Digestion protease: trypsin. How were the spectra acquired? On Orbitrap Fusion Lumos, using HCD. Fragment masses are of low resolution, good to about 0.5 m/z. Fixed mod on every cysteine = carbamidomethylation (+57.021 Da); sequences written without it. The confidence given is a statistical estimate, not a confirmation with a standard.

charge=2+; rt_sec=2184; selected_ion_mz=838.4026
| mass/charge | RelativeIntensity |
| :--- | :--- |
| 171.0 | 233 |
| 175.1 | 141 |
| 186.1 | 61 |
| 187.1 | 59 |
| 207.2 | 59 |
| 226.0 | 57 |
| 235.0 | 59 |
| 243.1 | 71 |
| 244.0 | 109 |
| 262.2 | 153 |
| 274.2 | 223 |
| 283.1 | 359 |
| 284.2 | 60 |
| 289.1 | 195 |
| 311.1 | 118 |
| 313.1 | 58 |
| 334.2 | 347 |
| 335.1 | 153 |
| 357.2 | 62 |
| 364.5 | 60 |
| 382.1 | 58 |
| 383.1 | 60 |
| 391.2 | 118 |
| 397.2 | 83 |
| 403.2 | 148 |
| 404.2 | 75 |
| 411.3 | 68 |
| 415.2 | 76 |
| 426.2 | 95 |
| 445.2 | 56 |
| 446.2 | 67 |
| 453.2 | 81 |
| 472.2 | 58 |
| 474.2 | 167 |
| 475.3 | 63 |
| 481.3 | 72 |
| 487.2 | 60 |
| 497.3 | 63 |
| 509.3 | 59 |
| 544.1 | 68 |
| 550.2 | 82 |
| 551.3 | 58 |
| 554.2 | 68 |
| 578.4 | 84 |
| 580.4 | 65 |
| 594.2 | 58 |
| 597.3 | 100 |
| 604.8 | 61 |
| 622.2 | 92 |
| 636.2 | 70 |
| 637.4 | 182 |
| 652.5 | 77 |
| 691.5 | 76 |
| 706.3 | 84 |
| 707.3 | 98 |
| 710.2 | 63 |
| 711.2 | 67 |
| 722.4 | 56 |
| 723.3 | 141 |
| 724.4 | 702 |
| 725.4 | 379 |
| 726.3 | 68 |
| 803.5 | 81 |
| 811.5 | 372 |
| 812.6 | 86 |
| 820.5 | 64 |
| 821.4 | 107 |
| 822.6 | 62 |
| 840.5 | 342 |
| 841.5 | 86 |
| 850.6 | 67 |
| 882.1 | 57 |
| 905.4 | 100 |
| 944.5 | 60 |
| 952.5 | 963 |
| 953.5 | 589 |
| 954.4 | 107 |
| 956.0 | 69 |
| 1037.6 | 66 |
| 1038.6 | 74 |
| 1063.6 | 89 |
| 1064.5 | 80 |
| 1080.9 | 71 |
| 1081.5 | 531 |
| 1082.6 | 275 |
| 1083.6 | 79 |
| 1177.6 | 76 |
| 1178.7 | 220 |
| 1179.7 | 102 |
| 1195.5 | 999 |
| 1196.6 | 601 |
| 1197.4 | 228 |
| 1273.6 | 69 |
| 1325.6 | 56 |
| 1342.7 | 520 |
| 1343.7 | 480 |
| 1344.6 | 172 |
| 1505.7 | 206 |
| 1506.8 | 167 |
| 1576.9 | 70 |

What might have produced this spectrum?
1. VAYFNELDSYAEVR [0.99]

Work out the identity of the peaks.
b2 = 171.0, y1 = 175.1, y2 = 274.2, b3 = 334.2, y3 = 403.2, a4 = 453.2, y4 = 474.2, y4 M+1 = 475.3, b4 = 481.3, b5-NH3 = 578.4, y5 = 637.4, b6-H2O = 706.3, b6-NH3 = 707.3, y6 = 724.4, y6 M+1 = 725.4, b7-NH3 = 820.5, y7-H2O = 821.4, y8 = 952.5, y8 M+1 = 953.5, y9-H2O = 1063.6, y9 = 1081.5, y9 M+1 = 1082.6, y10-H2O = 1177.6, y10 = 1195.5, y10 M+1 = 1196.6, b11 = 1273.6, y11-NH3 = 1325.6, y11 = 1342.7, y11 M+1 = 1343.7, y12 = 1505.7, y12 M+1 = 1506.8

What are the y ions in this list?
y1, y2, y3, y4, y5, y6, y8, y9, y10, y11 and y12.

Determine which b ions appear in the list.
b2, b3, b4 and b11.

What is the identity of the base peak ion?
m/z 1195.5 corresponds to y10, i.e. the last 10 residues (NELDSYAEVR), charge 1+.